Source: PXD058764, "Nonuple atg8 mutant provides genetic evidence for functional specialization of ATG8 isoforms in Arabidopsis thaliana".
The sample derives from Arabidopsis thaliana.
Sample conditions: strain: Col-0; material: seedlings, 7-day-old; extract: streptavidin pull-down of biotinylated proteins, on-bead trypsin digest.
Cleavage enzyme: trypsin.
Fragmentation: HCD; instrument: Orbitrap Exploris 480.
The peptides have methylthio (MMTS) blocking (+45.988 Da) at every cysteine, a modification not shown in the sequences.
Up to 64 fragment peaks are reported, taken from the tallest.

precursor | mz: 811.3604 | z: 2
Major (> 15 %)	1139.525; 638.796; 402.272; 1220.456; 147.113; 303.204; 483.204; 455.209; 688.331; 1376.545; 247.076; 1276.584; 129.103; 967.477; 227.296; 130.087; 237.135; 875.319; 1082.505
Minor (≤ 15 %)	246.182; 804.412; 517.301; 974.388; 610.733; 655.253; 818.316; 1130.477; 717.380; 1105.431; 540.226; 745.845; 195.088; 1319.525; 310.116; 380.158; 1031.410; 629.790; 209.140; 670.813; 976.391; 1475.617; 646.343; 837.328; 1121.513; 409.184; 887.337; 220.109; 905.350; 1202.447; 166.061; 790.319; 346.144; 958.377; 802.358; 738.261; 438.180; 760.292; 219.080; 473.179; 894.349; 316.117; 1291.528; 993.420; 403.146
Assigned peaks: y1 at 147.113, y2 at 246.182, y3 at 303.204, y4 at 402.272, y5 at 517.301, y6 at 646.343, y7 at 717.380, y8 at 804.412, y9 at 967.477, y10 at 1082.505, y11 at 1139.525, y12 at 1276.584, y12²⁺ at 638.796, y13²⁺ at 688.331, y14²⁺ at 745.845, b2 at 247.076, b3 at 346.144, b4 at 483.204, b5 at 540.226, b6 at 655.253, b7 at 818.316, b8 at 905.350, b9 at 976.391, b10 at 1105.431, b11 at 1220.456, b11²⁺ at 610.733, b12 at 1319.525, b13 at 1376.545, b14 at 1475.617, y1-H2O at 129.103, y1-NH3 at 130.087, y11-H2O at 1121.513, y12-H2O²⁺ at 629.790, b8-H2O at 887.337, b9-H2O at 958.377, b11-H2O at 1202.447, a2 at 219.080, a4 at 455.209, a7 at 790.319, a12 at 1291.528, prec-H2O²⁺ at 802.358, internal-HG at 195.088, internal-VH-CO at 209.140, internal-VH at 237.135, internal-HGD at 310.116, internal-AED at 316.117, internal-SAED at 403.146, internal-DVHG at 409.184, internal-HGDY at 473.179
Possible identities: {"MDVHGDYSAEDVGVK": "99%"}
Formula: C68H104N18O26S
Calculated mass: 1620.7090 Da
Error: -1.7 ppm
Explained intensity: 88%
Cleavages seen: 14 of 14
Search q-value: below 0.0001
Order not shown by the fragments: none